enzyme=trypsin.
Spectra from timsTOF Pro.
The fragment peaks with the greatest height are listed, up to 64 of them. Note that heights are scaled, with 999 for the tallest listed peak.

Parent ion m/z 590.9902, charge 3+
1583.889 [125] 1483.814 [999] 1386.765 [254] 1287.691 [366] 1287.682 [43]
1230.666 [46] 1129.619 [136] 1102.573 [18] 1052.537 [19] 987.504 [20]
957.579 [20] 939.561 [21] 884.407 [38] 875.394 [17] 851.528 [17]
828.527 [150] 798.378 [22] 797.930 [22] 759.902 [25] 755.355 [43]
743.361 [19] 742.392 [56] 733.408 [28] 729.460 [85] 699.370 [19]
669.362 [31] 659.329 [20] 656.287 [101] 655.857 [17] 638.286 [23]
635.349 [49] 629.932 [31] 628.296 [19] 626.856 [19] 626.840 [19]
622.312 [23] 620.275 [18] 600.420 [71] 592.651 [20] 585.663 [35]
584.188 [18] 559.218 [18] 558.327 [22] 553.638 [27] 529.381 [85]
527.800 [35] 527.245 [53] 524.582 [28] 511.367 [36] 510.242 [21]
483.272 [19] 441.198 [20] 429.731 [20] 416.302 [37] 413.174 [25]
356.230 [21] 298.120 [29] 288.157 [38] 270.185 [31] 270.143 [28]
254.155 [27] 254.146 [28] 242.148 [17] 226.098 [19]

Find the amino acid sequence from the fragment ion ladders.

The neutral mass is 1769.949 Da for the 3+ precursor at m/z 590.9902.

In the y series, reading runs from the C-terminus and begins at water plus a proton (19.018):
y 416.302: +397.284 = a gap, left open
y 529.381: +113.079 = L/I
y 600.420: +71.039 = A
y 729.460: +129.040 = E
y 828.527: +99.067 = V
y 957.579: +129.052 = E
y 1129.619: +172.040 = possibly D + G
y 1230.666: +101.047 = T
y 1287.691: +57.025 = G
y 1386.765: +99.074 = V
y 1483.814: +97.049 = P
Between the last y ion and the whole peptide (MH+): 287.14 = possibly M + R, or T + W

The b ladder begins at 1.007 (a proton) and is read from the N-terminus:
b 288.157: +287.150 = possibly M + R
b 699.370: +411.213 = a gap, left open

From b 699.370, y 1129.619 and the neutral mass: 57.03 = G
From b 699.370, y 957.579 and the neutral mass: 115.01 = D

Reading, N- to C-terminus: [287.150]PVGTGDEVEAL[397.284] (unresolved stretches are given as masses). Mass does not tell L from I, so L stands for either.

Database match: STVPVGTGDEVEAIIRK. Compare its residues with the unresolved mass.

Gap 287.150 -> STV (287.148)
Gap 397.284 -> IRK (397.280)
Calculated mass 1769.952 Da; observed 1769.949 Da.

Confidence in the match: 99%
Fragment ions: 416.302 = y3, 529.381 = y4, 600.420 = y5, 729.460 = y6, 828.527 = y7, 957.579 = y8, 1129.619 = y10, 1230.666 = y11, 1287.691 = y12, 1386.765 = y13, 1483.814 = y14, 288.157 = b3, 699.370 = b8, 356.230 = y6-H2O^2+, 939.561 = y8-H2O, 527.800 = y9-H2O^2+, 635.349 = y12-H2O^2+, 733.408 = y14-H2O^2+, 270.143 = b3-H2O, 527.245 = int. PVGTGD